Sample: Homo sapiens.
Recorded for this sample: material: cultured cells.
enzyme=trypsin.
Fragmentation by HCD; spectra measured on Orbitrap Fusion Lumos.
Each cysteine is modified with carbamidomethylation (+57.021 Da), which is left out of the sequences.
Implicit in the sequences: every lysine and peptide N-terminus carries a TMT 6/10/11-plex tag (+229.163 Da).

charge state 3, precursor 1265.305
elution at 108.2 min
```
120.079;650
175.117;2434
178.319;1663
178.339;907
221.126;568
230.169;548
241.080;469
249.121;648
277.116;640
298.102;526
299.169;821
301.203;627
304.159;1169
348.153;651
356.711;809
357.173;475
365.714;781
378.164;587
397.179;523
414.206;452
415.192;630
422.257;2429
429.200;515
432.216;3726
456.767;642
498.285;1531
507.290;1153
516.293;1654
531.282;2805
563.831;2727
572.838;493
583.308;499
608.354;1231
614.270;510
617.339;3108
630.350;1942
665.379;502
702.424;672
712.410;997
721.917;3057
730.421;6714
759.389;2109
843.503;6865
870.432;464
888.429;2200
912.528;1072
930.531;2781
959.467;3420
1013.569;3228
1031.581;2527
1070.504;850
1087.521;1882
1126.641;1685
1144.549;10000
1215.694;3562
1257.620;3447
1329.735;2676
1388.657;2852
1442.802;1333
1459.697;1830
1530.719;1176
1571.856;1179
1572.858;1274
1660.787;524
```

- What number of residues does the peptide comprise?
  A total of 34 residues.

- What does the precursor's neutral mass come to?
  Multiplying (m/z − 1.00728) by 3 gives a neutral mass of 3792.893 Da.

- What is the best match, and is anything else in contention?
  1. ASGATILSTLANLEGEETFEAAMLGQAEEVVQER (confidence 99%)

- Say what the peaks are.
  120.079 [imm. F], 175.117 [y(1)], 221.126 [int TF-28], 230.169 [tag ion], 249.121 [int TF], 277.116 [int FE], 299.169 [int LAN], 301.203 [b(1)], 304.159 [y(2)], 348.153 [int FEA], 357.173 [int NLE], 378.164 [int ETF], 414.206 [y(3)-18], 415.192 [y(3)-17], 432.216 [y(3)], 498.285 [b(4)-18], 516.293 [b(4)], 531.282 [y(4)], 617.339 [b(5)], 630.350 [y(5)], 702.424 [a(6)], 712.410 [b(6)-18], 730.421 [b(6)], 759.389 [y(6)], 843.503 [b(7)], 870.432 [y(7)-18], 888.429 [y(7)], 912.528 [b(8)-18], 930.531 [b(8)], 959.467 [y(8)], 1013.569 [b(9)-18], 1031.581 [b(9)], 1070.504 [y(9)-17], 1087.521 [y(9)], 1126.641 [b(10)-18], 1144.549 [y(10)], 1215.694 [b(11)], 1257.620 [y(11)], 1329.735 [b(12)], 1388.657 [y(12)], 1442.802 [b(13)], 1459.697 [y(13)], 1530.719 [y(14)], 1571.856 [b(14)], 1572.858 [b(14) 13C]

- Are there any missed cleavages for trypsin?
  No missed sites.

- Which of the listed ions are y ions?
  y1, y2, y3, y4, y5, y6, y7, y8, y9, y10, y11, y12, y13 and y14.